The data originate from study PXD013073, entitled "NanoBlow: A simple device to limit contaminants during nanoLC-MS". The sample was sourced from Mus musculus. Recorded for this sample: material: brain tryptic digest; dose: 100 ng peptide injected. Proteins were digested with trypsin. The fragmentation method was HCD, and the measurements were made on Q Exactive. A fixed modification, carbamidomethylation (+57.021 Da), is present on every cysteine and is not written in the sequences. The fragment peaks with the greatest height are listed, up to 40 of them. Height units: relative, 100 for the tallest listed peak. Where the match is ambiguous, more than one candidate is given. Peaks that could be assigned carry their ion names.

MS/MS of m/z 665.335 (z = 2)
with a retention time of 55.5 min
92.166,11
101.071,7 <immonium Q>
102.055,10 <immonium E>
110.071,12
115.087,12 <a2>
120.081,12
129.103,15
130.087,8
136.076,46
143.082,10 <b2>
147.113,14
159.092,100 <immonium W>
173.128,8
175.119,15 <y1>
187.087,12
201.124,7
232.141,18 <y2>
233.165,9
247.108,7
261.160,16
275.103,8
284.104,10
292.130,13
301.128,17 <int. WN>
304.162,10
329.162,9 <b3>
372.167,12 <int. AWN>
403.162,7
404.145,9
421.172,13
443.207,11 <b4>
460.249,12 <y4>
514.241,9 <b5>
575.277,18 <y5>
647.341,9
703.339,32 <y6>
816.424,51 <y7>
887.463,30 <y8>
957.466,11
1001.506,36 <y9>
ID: AAWNALQDEVGR
Confidence in the match: 99%
Close rivals: -
Modified residues: none
Molecular formula: C57H88N18O19
Calculated monoisotopic mass: 1328.6473 Da
Organism: Mus musculus
Measured neutral mass: 1328.655 Da
Residues the ladder does not order: E9-V10